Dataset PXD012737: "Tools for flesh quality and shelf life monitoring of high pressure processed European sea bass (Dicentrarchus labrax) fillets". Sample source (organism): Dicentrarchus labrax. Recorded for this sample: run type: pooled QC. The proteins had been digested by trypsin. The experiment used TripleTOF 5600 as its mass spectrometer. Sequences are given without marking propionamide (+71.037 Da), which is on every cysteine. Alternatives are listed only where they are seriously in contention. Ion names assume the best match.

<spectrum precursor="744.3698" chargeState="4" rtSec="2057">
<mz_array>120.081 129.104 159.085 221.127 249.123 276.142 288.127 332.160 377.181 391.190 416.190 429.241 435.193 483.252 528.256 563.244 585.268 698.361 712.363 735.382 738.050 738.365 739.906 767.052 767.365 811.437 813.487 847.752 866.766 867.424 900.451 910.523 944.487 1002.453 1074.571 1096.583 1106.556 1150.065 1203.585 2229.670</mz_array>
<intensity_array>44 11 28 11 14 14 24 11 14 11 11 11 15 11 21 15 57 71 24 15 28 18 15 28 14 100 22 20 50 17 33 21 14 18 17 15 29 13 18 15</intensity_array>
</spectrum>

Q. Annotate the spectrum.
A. 120.081 (F immonium), 221.127 (internal FT-CO), 249.123 (internal FT), 377.181 (b4), 391.190 (y3), 416.190 (b5-H2O), 528.256 (y4), 563.244 (b6), 585.268 (y5), 698.361 (y6), 738.050 (y19^3), 767.052 (y20^3), 811.437 (y7), 847.752 (y22^3), 866.766 (y23^3), 900.451 (y24^3), 910.523 (y8), 1096.583 (y9), 1106.556 (y19^2), 1150.065 (y20^2)

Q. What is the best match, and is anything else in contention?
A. GAFTGEISPAM(ox)IKDCGVNWVILGHSER
Match probability: 0.98
Also possible: none found